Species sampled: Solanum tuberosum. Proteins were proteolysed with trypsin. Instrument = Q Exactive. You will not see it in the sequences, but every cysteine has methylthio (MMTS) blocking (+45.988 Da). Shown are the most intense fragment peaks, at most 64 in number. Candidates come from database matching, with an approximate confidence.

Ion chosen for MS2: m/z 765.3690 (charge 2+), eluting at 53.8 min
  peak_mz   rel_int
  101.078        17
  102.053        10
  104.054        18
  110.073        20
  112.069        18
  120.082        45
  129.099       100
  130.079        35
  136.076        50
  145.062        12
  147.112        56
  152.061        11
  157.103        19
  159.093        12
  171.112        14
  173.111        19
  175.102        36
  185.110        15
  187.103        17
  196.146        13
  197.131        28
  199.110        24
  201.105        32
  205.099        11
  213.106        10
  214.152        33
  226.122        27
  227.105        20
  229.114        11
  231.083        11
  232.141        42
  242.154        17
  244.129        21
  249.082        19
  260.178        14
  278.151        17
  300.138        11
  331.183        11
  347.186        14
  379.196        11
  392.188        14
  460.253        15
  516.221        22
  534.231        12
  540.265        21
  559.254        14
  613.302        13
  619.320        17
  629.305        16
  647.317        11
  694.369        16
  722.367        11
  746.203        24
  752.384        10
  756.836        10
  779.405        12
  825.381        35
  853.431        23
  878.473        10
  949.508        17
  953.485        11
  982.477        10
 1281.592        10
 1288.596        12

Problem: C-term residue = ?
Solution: Lysine (K).

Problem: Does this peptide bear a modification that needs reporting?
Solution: Negative.

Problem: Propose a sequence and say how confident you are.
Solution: {"QLGYDKPDSFTMK": 0.99}

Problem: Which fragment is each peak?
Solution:
| m/z | ion |
|---|---|
| 147.112 | y1+ |
| 136.076 | imm(Y) |
| 120.082 | imm(F) |
| 825.381 | y7+ |
| 214.152 | a2+ |
| 104.054 | imm(M) |
| 242.154 | b2+ |
| 278.151 | y2+ |
| 559.254 | b5-H2O+ |
| 613.302 | y5+ |
| 1288.596 | y11+ |
| 953.485 | y8+ |
| 379.196 | y3+ |

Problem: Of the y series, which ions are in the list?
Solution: y1, y2, y3, y5, y7, y8 and y11.

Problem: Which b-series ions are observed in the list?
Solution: b2.

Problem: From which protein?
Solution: Lumazine-binding domain-containing protein (KY290_031943, A0ABQ7UAP0), residues 85 to 97; the same sequence is also encoded elsewhere (other genes: 1).

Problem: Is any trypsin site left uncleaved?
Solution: Count: 0.